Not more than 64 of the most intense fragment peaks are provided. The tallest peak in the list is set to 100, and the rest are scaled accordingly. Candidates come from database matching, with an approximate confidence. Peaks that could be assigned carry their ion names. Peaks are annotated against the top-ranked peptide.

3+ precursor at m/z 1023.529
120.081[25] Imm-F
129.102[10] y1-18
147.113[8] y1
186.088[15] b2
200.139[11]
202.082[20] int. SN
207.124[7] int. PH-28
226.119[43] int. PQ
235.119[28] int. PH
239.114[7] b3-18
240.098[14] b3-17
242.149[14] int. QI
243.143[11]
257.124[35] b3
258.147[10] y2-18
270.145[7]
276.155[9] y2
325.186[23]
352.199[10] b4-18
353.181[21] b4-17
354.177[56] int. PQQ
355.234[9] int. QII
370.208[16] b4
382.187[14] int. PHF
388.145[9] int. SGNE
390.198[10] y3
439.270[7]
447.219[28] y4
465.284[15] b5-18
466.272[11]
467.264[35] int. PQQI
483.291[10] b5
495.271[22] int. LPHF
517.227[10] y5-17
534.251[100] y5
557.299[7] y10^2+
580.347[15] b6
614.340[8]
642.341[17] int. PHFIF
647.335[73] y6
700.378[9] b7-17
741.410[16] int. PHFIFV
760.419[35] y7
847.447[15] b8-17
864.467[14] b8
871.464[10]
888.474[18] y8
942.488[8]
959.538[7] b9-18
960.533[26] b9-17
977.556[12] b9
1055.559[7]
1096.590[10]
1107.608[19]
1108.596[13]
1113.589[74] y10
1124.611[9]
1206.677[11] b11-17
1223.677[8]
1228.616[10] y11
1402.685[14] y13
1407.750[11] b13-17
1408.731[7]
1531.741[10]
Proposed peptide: QGALLPHFIFVSNIESSDPQQIISGNEK
Confidence: 99%
Molecular formula: C137H214N36O44
Calculated monoisotopic mass: 3067.5615 Da
Intensity explained: 85%
Bonds covered: 18 of 27
Source protein: Glycine--tRNA ligase beta subunit (glyS, B4EZ95)
Position in protein: 294-321
Taxon: Proteus mirabilis
Observed mass: 3067.565 Da
Order taken from the database: Q1-G2, H7-F8, F10-E15, P19-Q20

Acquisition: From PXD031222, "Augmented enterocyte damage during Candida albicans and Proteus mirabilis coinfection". The study's record names Candida albicans and Proteus mirabilis HI4320. Sample details: strain: HI4320; medium: KBM cell culture medium; treatment: none (unconditioned medium); time: 5 h. Enzymatic digestion was performed using trypsin. Which instrument? Q Exactive HF.